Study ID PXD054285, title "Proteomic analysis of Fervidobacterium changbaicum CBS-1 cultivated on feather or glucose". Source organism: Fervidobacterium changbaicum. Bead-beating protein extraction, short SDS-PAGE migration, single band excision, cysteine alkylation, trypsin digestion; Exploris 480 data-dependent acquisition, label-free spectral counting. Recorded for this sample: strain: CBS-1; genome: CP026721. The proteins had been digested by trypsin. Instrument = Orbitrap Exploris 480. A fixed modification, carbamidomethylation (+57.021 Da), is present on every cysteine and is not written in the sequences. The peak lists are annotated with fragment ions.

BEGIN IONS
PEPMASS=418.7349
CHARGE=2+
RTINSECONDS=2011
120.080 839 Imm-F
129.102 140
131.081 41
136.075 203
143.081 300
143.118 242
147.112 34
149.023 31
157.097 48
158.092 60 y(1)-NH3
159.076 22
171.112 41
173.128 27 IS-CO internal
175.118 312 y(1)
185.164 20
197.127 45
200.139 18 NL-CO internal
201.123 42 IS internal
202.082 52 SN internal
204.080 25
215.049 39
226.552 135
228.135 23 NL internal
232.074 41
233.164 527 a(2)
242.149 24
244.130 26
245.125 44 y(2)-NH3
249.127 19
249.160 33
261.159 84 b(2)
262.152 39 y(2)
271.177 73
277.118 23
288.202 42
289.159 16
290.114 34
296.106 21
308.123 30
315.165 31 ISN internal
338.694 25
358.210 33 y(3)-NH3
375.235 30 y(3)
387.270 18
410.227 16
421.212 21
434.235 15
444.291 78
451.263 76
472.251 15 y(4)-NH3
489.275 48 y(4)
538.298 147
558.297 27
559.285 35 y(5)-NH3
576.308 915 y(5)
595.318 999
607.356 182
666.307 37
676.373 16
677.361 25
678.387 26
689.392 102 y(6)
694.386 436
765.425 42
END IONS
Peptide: FISNLSR
P(correct): 0.99
Could also be: none
Molecular formula: C37H61N11O11
Calculated monoisotopic mass: 835.4552 Da
Explained intensity: 45%
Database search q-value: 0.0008
Protein match: Alanine--tRNA ligase (alaS, A0AAE5XBR6)
Protein positions: 360-366
Observed mass: 835.455 Da